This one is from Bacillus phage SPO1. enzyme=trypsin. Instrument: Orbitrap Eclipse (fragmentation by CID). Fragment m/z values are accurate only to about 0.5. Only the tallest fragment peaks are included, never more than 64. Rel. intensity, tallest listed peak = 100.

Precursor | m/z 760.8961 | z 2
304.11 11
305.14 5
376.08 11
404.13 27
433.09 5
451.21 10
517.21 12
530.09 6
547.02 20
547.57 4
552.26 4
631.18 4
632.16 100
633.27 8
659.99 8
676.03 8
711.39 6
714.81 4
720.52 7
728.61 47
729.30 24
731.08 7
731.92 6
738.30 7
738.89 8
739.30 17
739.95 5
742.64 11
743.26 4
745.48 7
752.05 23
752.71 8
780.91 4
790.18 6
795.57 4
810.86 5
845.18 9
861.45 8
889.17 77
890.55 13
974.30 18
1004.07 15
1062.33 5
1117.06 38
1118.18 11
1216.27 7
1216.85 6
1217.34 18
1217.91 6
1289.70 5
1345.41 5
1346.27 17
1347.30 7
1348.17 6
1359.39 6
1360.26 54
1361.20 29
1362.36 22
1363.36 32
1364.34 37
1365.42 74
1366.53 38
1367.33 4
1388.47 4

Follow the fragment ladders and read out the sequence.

Precursor: m/z 760.8961; charge: 2+; neutral mass: 1519.778 Da.

Take water plus a proton (19.018) as the start and read the y series from the C-terminus:
y2 304.11: +285.09 = tentatively E + R, or V + W, order unknown
y3 433.09: +128.98 = E
y4 547.02: +113.93 = N
y5 676.03: +129.01 = E
y6 790.18: +114.15 = N
y7 889.17: +98.99 = V
y8 1004.07: +114.90 = D
y9 1117.06: +112.99 = L/I
From the final y ion to the whole peptide (MH+): 403.72 = V with the terminal +304.21

The b ladder begins at 1.007 (a proton) and is read from the N-terminus:
b1 404.13: +403.12 = V with the terminal +304.21
b2 517.21: +113.08 = L/I
b3 632.16: +114.95 = D
b4 731.08: +98.92 = V
b5 845.18: +114.10 = N
b6 974.30: +129.12 = E
b8 1217.34: +243.04 = tentatively D + Q, or E + N, or G + W, or R + S, order unknown
b9 1346.27: +128.93 = E
MH+ - H2O - last b ion: 156.50 = R

(tmtpro)-VLDVNENEER is the matched peptide, and its calculated mass is 1519.780 Da. Caveat: nothing in these steps tells L from I.

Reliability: firm, 99%
Labelled peaks:
y2: 304.11
y3: 433.09
y4: 547.02
y5: 676.03
y6: 790.18
y7: 889.17
y8: 1004.07
y9: 1117.06
b1: 404.13
b2: 517.21
b3: 632.16
b4: 731.08
b5: 845.18
b6: 974.30
b8: 1217.34
b9: 1346.27
y4-17: 530.09
a1: 376.08
precursor-17(2+): 752.71
b3+i: 633.27
y9+i: 1118.18
b9+i: 1347.30